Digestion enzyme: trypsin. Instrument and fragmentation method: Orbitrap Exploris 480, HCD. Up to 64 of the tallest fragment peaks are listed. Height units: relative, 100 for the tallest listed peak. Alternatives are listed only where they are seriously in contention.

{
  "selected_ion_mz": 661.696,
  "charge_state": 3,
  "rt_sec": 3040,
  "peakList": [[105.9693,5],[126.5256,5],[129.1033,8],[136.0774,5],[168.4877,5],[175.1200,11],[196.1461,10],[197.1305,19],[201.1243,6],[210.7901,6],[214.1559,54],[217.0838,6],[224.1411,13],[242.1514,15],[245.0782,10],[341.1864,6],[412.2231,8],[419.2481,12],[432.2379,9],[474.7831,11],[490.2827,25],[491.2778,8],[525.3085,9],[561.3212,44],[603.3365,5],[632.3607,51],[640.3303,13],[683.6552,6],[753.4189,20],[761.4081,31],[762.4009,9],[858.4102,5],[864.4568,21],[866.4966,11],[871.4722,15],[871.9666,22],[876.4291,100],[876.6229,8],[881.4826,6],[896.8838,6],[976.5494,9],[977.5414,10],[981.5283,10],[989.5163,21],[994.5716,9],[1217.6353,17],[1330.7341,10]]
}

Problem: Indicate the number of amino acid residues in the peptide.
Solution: 18 residues in total.

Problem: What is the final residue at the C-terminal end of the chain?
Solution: It is arginine (R).

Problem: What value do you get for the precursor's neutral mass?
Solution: In daltons, 1982.066, from (m/z − 1.00728) × 3.

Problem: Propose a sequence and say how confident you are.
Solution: QLPDKAIDLIDEAAAMIR
P(correct): 99%
Alternative assignments: none

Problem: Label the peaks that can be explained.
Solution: {"175.1200": "y1 +R", "419.2481": "y3 +MI", "490.2827": "y4 +A", "561.3212": "y5 +A", "632.3607": "y6 +A", "761.4081": "y7 +E", "876.4291": "y8 +D", "989.5163": "y9 +I", "1217.6353": "y11 +DL", "1330.7341": "y12 +I", "871.4722": "y16^2", "242.1514": "b2 +QL", "881.4826": "b8", "994.5716": "b9 +L", "858.4102": "y8-18", "224.1411": "b2-18", "864.4568": "b8-17", "432.2379": "b8-18^2", "976.5494": "b9-18", "977.5414": "b9-17", "603.3365": "b11-17^2", "214.1559": "a2", "217.0838": "internal-DE-28", "245.0782": "internal-DE", "341.1864": "internal-PDK", "412.2231": "internal-PDKA", "525.3085": "internal-PDKAI", "871.9666": "y16^2 iso1"}

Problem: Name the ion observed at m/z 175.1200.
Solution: m/z 175.1200 = y1; the last residue (R), charge 1+.